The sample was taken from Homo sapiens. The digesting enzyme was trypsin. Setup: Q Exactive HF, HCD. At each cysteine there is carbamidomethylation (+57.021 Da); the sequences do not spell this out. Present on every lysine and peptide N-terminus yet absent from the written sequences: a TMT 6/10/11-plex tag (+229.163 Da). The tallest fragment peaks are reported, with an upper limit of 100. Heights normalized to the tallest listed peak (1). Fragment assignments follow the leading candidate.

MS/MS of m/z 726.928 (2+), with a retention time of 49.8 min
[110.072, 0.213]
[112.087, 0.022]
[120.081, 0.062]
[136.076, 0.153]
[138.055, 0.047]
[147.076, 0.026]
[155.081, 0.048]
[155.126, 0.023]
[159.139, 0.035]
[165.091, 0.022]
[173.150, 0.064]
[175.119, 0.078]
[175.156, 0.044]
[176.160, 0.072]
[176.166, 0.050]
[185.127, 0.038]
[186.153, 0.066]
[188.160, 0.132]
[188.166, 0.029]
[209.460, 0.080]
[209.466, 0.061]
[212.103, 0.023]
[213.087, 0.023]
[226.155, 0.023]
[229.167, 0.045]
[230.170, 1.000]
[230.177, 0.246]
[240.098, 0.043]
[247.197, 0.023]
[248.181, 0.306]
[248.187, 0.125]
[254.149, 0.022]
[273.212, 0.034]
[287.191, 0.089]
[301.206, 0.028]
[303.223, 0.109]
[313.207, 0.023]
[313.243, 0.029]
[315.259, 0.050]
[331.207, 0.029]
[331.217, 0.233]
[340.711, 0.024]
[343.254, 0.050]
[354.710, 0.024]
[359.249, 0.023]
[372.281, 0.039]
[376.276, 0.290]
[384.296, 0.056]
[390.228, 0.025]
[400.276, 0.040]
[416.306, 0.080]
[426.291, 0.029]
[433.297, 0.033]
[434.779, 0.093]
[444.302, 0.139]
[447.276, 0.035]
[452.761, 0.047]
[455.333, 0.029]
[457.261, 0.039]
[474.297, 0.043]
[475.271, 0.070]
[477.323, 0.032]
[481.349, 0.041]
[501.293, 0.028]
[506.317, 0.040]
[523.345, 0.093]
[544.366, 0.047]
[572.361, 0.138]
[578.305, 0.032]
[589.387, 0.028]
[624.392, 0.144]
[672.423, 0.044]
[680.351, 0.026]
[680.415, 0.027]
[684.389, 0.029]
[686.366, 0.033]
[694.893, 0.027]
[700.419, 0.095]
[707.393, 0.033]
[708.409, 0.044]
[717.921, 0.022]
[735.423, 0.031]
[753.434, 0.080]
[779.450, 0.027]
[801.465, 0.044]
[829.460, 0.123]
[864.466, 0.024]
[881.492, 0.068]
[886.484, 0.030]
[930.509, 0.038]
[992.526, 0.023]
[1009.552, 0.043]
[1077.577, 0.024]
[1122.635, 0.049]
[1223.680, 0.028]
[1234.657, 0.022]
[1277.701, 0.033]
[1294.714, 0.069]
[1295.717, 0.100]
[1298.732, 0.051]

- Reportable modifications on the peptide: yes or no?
  Modified: yes (deamidation on Q5).

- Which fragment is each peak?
  120.081 = imm. F, 230.170 = whole tag, 303.223 = a1+, 331.217 = b1+, 359.249 = y1-NH3+, 376.276 = y1+, 416.306 = a2+, 426.291 = b2-H2O+, 444.302 = b2+, 506.317 = y2-NH3+, 523.345 = y2+, 544.366 = a3+, 572.361 = b3+, 624.392 = y3+, 672.423 = a4+, 700.419 = b4+, 717.921 = precursor-H2O++, 735.423 = y4-H2O+, 753.434 = y4+, 801.465 = a5+, 829.460 = b5+, 864.466 = y5-NH3+, 881.492 = y5+, 930.509 = b6+, 992.526 = y6-NH3+, 1009.552 = y6+, 1077.577 = b7+, 1122.635 = y7+

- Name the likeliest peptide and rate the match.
  TLQQQ(deam)TFK (prob. 99%)

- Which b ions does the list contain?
  b1, b2, b3, b4, b5, b6 and b7.

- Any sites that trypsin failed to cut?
  Count: 0.

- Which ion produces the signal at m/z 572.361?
  mz=572.361; ion=b3+; description=the first 3 residues (TLQ), charge 1+